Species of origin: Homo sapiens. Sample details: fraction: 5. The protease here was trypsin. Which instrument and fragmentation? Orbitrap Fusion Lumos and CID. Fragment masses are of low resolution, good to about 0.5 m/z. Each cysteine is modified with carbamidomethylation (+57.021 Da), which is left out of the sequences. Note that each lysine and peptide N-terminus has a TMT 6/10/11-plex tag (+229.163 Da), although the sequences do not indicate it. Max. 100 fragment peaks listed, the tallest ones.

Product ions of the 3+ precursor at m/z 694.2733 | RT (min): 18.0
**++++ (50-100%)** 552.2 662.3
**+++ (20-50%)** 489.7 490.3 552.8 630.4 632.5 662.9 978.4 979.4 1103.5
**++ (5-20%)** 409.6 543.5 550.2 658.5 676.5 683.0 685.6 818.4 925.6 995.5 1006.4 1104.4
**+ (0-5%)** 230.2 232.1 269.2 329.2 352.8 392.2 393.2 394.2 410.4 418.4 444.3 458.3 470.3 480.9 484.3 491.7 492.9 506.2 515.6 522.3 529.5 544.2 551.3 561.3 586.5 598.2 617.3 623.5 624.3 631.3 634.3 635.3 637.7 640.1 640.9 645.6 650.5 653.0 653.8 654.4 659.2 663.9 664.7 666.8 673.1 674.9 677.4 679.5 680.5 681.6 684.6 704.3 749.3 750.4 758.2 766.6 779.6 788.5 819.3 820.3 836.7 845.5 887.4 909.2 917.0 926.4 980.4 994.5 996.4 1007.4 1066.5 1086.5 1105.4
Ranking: {"CCPGNCPPCDQNCGR": 0.99}
Modifications: only the fixed ones | Elemental formula: C75[13C]4H126N27[15N]O28S5 | Theoretical neutral mass: 2079.8004 Da | Cleavages seen: 9 of 14 | Protein match: NF-X1-type zinc finger protein NFXL1 (NFXL1, Q6ZNB6) | Residues: 485-499 | Order not shown by the fragments: C1-C2, P3-G4, P8-C9, C13-R15
Ion assignments:
392.2: y3
489.7: b6^2
506.2: y4
550.2: b2
551.3: b2 isotope
552.2: y9^2
632.5: y10^2
634.3: y5
635.3: y5 isotope
704.3: b4
749.3: y6
750.4: y6 isotope
788.5: b11^2
818.4: b5
819.3: b5 isotope
845.5: b12^2
978.4: b6
979.4: b6 isotope
1006.4: y8
1007.4: y8 isotope
1103.5: y9
1104.4: y9 isotope